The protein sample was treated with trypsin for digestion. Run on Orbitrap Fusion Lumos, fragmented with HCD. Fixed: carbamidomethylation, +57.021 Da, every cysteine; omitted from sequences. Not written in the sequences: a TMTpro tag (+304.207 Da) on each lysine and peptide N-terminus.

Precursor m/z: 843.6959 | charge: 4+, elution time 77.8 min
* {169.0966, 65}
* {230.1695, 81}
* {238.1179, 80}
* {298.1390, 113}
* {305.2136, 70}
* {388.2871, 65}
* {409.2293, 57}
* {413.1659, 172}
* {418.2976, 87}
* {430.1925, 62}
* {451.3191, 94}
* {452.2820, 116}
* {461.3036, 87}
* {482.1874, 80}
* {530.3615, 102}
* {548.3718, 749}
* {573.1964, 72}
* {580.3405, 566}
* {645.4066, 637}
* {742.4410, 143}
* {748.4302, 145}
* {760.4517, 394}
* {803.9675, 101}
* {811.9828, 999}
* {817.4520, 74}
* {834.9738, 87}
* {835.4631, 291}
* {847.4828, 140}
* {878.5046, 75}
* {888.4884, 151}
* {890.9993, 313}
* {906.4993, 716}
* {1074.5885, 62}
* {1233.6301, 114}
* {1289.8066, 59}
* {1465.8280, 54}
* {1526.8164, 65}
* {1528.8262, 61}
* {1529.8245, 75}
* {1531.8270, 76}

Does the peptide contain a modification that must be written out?
No reportable modification.

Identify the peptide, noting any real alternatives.
FQPASAPAEDCISSSTEPKPDPK, 0.99

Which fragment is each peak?
m/z 451.3191: y1+
m/z 548.3718: y2+
m/z 760.4517: y4+
m/z 1289.8066: y6+
m/z 645.4066: y6++
m/z 803.9675: y9++
m/z 847.4828: y10++
m/z 890.9993: y11++
m/z 1233.6301: y17++
m/z 452.2820: b1+
m/z 580.3405: b2+
m/z 748.4302: b4+
m/z 835.4631: b5+
m/z 906.4993: b6+
m/z 1074.5885: b8+
m/z 530.3615: y2-H2O+
m/z 742.4410: y4-H2O+
m/z 817.4520: b5-H2O+
m/z 888.4884: b6-H2O+
m/z 878.5046: a6+
m/z 169.0966: internal PA
m/z 298.1390: internal PAE
m/z 413.1659: internal PAED
m/z 573.1964: internal PAEDC
m/z 305.2136: whole tag

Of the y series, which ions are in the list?
y1, y2, y4, y6, y9, y10, y11 and y17.

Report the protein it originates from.
Cytoskeleton-associated protein 5 (CKAP5, Q14008), residues 1103 to 1125.

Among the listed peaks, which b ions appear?
b1, b2, b4, b5, b6 and b8.

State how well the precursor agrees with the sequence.
The error is +0.2 ppm, given a calculated m/z of 843.6957.